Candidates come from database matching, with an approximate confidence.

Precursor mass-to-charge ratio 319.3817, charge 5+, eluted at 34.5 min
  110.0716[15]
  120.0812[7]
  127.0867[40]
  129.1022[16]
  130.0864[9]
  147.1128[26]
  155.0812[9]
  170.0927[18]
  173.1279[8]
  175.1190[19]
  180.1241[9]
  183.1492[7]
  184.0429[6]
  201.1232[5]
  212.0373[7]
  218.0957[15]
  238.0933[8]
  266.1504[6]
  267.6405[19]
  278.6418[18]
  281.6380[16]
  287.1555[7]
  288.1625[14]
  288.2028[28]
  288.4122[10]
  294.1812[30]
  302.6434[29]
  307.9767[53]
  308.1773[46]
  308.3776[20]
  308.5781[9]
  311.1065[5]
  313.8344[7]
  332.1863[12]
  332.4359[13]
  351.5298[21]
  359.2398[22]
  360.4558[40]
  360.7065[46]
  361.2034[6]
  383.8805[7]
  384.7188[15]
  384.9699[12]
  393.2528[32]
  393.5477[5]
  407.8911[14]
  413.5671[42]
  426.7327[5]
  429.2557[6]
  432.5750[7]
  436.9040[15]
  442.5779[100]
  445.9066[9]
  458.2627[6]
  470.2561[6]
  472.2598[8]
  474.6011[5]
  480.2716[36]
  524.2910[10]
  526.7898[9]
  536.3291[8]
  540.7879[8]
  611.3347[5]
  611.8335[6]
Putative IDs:
* GPLSPRFRGEHALR - 90%
Monoisotopic mass: 1591.8695 Da
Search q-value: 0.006
Peak identities:
  110.0716[15] [immonium H]
  120.0812[7] [immonium F]
  127.0867[40] [a2]
  129.1022[16] [?]
  130.0864[9] [?]
  147.1128[26] [?]
  155.0812[9] [b2]
  170.0927[18] [?]
  173.1279[8] [?]
  175.1190[19] [y1]
  180.1241[9] [y3^2]
  183.1492[7] [?]
  184.0429[6] [?]
  201.1232[5] [?]
  212.0373[7] [?]
  218.0957[15] [?]
  238.0933[8] [?]
  266.1504[6] [?]
  267.6405[19] [?]
  278.6418[18] [?]
  281.6380[16] [?]
  287.1555[7] [?]
  288.1625[14] [?]
  288.2028[28] [y2]
  288.4122[10] [?]
  294.1812[30] [?]
  302.6434[29] [?]
  307.9767[53] [y13^5]
  308.1773[46] [y13^5+i]
  308.3776[20] [y13^5+2i]
  308.5781[9] [y13^5+3i]
  311.1065[5] [?]
  313.8344[7] [?]
  332.1863[12] [?]
  332.4359[13] [?]
  351.5298[21] [?]
  359.2398[22] [y3]
  360.4558[40] [?]
  360.7065[46] [?]
  361.2034[6] [?]
  383.8805[7] [?]
  384.7188[15] [?]
  384.9699[12] [?]
  393.2528[32] [?]
  393.5477[5] [?]
  407.8911[14] [?]
  413.5671[42] [y10^3]
  426.7327[5] [?]
  429.2557[6] [?]
  432.5750[7] [?]
  436.9040[15] [?]
  442.5779[100] [y11^3]
  445.9066[9] [?]
  458.2627[6] [?]
  470.2561[6] [?]
  472.2598[8] [?]
  474.6011[5] [?]
  480.2716[36] [y12^3]
  524.2910[10] [?]
  526.7898[9] [?]
  536.3291[8] [?]
  540.7879[8] [b10-17^2]
  611.3347[5] [y10-17^2]
  611.8335[6] [y10-17^2+i]

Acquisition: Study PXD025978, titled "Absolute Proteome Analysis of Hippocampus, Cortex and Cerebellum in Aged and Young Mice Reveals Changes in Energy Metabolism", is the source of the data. Origin (species): Mus musculus. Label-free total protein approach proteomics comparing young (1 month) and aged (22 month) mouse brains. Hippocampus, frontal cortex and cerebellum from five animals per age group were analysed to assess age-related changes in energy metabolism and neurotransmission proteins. Sample conditions: strain: C57BL/10J; extract: SDS lysate, MED FASP LysC and trypsin digest. Proteolytic enzyme: trypsin. Fragmentation: HCD; instrument: Q Exactive HF.